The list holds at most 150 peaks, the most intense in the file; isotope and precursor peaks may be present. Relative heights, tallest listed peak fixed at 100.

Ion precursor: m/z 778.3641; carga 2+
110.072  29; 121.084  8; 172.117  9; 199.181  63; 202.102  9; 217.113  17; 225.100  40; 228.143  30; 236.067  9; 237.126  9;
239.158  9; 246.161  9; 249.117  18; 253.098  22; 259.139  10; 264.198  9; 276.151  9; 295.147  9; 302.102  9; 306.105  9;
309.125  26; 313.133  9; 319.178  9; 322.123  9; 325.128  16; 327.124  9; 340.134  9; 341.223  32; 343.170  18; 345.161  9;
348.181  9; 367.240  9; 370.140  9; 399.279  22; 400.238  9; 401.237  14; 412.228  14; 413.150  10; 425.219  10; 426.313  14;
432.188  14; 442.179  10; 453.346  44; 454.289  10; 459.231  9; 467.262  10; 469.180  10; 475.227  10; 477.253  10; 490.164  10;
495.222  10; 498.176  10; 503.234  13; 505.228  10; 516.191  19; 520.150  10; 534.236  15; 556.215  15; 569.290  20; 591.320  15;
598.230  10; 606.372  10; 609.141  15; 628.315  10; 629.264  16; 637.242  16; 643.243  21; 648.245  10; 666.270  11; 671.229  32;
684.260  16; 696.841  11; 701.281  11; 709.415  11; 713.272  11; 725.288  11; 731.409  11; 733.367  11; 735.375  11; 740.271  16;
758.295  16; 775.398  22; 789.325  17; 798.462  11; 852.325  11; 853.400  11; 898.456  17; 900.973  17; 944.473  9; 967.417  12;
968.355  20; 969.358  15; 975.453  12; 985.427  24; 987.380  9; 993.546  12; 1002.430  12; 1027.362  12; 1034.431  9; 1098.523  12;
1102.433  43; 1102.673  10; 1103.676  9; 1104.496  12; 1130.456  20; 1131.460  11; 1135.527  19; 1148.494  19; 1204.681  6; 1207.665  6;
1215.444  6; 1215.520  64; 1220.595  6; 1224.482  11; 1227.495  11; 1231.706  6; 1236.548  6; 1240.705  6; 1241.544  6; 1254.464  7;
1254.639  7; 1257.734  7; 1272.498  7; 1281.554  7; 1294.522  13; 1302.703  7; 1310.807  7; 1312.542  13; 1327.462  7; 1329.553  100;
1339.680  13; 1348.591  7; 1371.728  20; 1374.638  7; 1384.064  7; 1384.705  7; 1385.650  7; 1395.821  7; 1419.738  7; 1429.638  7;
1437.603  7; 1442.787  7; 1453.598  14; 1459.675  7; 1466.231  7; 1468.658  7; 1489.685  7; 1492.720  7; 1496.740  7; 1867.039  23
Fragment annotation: y(2) +YY at 345.161, y(3) +S at 432.188, y(5) +DH at 684.260, y(8) +SCI at 987.380, y(9) +D at 1102.433, y(10) +L at 1215.520, y(11) +N at 1329.553, b(3) +LIN at 341.223, b(4) +L at 454.289, b(12) at 1374.638, y(5)-H2O at 666.270, y(11)-NH3 at 1312.542, a(2) at 199.181, a(4) at 426.313, int. DHS-H2O at 322.123, int. DHS at 340.134, int. NLD at 343.170, imm H at 110.072
Likeliest peptide: LINLDSCIDHSYY [near certain]
Elemental formula: C69H102N16O23S
Calculated monoisotopic mass: 1554.7024 Da
Matched intensity: 23%
Cleavages seen: 8 of 12
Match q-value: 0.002
Species: Homo sapiens
Observed mass: 1554.714 Da
Order taken from the database: S6-I8, D9-H10

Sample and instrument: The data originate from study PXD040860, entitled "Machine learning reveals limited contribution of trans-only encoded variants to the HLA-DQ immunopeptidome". The sample material stems from Homo sapiens. The sample: run type: fraction series; strain: IHW09063; material: HLA-homozygous B lymphoblastoid cells; medium: RPMI with 15% fetal bovine serum and sodium pyruvate; extract: HLA-DQ-bound peptides (SPVL3 antibody affinity eluate); fraction: RP-HPLC fraction 24. No enzymatic digestion preceded the measurement of these peptides. Tandem mass spectra were obtained on TripleTOF 5600.